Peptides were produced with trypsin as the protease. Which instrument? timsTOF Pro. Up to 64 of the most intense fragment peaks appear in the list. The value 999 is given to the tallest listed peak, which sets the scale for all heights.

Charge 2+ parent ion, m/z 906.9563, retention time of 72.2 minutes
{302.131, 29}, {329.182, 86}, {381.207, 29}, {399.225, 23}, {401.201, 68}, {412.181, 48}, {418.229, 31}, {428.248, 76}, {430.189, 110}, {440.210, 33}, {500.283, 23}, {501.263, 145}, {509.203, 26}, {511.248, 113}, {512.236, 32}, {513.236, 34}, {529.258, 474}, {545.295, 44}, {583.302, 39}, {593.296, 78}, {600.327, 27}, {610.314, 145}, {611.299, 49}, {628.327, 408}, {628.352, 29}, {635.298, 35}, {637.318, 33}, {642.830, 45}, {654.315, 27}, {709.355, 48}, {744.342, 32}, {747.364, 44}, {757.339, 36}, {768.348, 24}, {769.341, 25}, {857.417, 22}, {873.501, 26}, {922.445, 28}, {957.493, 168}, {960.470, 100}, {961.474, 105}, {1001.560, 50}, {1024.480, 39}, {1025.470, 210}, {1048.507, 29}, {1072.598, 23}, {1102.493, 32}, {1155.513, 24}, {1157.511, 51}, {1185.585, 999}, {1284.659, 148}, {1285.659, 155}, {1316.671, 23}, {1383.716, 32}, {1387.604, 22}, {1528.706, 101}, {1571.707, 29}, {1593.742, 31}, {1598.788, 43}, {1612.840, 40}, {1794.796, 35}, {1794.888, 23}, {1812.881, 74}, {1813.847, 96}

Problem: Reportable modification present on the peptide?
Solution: None.

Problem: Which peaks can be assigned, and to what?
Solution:
  302.131 b3
  329.182 int TQV
  412.181 b4-H2O
  428.248 int TQVV
  430.189 b4
  501.263 a5
  511.248 b5-H2O
  512.236 b5-NH3
  529.258 b5
  545.295 y5
  593.296 y11++
  600.327 a6
  610.314 b6-H2O
  611.299 b6-NH3
  628.327 b6
  642.830 y12++
  747.364 y7
  957.493 y9
  1185.585 y11
  1284.659 y12
  1285.659 y12 M+1
  1383.716 y13
  1612.840 y15

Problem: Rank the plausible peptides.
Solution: AETQVVPMPLSDIDAAR
P(correct): 99%

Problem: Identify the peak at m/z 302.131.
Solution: m/z 302.131 is due to b3, that is, the first 3 residues (AET), charge 1+.